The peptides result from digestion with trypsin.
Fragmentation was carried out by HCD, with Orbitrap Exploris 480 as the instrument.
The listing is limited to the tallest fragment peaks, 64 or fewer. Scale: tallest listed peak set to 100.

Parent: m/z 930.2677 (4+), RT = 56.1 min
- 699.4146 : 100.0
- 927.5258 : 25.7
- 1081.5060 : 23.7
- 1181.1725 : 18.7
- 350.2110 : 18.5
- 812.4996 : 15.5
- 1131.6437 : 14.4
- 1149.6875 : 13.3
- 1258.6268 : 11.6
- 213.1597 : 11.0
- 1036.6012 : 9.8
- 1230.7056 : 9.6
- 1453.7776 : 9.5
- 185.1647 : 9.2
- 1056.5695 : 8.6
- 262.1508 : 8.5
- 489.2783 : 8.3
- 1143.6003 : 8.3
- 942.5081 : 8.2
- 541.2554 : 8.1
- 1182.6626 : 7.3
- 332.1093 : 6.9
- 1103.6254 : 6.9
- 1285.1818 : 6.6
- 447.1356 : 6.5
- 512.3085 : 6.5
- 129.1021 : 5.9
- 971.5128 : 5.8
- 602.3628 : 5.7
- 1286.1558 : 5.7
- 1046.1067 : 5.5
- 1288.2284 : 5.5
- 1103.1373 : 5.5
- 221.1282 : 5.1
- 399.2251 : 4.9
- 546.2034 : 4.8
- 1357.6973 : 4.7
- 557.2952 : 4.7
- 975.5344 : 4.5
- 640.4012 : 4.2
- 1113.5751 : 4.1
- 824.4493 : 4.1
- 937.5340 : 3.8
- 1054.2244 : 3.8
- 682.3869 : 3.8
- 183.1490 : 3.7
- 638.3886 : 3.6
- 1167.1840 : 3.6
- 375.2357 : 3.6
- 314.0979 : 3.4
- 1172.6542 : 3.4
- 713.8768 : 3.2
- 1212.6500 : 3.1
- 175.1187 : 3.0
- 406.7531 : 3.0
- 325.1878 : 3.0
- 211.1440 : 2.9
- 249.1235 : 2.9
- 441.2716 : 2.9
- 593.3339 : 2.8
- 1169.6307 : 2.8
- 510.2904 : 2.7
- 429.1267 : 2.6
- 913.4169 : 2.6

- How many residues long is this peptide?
  The peptide has 33 residues.

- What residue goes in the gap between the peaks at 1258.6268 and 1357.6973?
  The gap comes to 99.0705. The residue that fits is valine (V), residue mass 99.0684.

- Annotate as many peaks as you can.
  175.1187 -> y1 +R, 262.1508 -> y2 +S, 375.2357 -> y3 +I, 489.2783 -> y4 +N, 602.3628 -> y5 +L, 699.4146 -> y6 +P, 350.2110 -> y6^2, 812.4996 -> y7 +L, 406.7531 -> y7^2, 927.5258 -> y8 +D, 1056.5695 -> y9 +E, 1143.6003 -> y10 +S, 1258.6268 -> y11 +D, 1357.6973 -> y12 +V, 1285.1818 -> y22^2, 213.1597 -> b2 +VL, 441.2716 -> b4 +ID, 512.3085 -> b5 +A, 640.4012 -> b6 +K, 1036.6012 -> b10, 1149.6875 -> b11 +L, 1046.1067 -> b18^2, 1131.6437 -> b20^2 +NG, 1181.1725 -> b21^2 +V, 1230.7056 -> b22^2 +V, 1288.2284 -> b23^2 +D, 1453.7776 -> b26^2 +SED, 682.3869 -> y6-17, 510.2904 -> b10-17^2, 1172.6542 -> b21-17^2, 185.1647 -> a2, 183.1490 -> internal-LP-28, 211.1440 -> internal-LP, 314.0979 -> internal-DSE-18, 325.1878 -> internal-PLN, 332.1093 -> internal-DSE, 447.1356 -> internal-DSED

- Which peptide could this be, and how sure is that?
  {"VLIDAKPEGLLPEWLRFLNGVVDSEDLPLNISR": 0.90}

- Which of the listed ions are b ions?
  b2, b4, b5, b6, b10, b11, b18, b20, b21, b22, b23 and b26.